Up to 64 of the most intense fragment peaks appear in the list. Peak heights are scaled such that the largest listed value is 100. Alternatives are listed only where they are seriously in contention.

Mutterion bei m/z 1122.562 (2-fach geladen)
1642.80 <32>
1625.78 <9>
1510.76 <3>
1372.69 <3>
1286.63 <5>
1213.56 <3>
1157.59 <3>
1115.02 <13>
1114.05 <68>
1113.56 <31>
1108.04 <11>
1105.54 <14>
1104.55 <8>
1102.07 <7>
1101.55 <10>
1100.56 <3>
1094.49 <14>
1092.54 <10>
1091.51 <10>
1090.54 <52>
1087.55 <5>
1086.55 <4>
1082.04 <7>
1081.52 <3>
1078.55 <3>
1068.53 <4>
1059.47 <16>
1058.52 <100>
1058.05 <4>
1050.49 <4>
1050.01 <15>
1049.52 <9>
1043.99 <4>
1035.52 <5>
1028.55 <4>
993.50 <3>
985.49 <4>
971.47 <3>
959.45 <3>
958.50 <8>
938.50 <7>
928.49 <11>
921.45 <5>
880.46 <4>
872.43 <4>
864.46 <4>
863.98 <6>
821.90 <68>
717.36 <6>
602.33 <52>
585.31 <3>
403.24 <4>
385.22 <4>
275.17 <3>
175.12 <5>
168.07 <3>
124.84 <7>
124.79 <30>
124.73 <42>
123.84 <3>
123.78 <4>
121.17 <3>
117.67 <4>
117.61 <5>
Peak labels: 275.17 [y2 +QK], 403.24 [y3 +Q], 602.33 [y5 +AQ], 717.36 [y6 +D], 958.50 [y9 +AAV], 1087.55 [y10 +E], 1372.69 [y12 +RE], 863.98 [y15++ +VVR], 928.49 [y16++ +E], 872.43 [b7], 1028.55 [b8 +R], 1157.59 [b9 +E], 1286.63 [b10 +E], 1642.80 [b14], 821.90 [b14++], 921.45 [b16++ +AQ], 985.49 [b17++ +Q], 1049.52 [b18++ +Q], 385.22 [y3-H2O], 585.31 [y5-NH3], 1510.76 [y13-H2O], 1625.78 [b14-NH3], 1113.56 [precursor-H2O++], 1114.05 [precursor-NH3++]
Leading candidate: MQEEVVRREEAAVDAQQQK
Confidence: secure
Mods: none | Molecular formula: C91H154N30O34S | Theoretical neutral mass: 2243.0964 Da | Matched intensity: 43% | Bonds covered: 11 of 18 | Taxon: Homo sapiens

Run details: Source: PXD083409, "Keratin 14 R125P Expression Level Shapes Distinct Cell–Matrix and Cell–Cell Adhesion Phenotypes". The specimen is from Homo sapiens. Recorded for this sample: material: integrin adhesion complexes from keratinocytes; time: 72 h culture; extract: DTBP-crosslinked integrin adhesion complex isolation, in-gel trypsin digestion. Protein cleavage by trypsin. The data come from Q Exactive HF.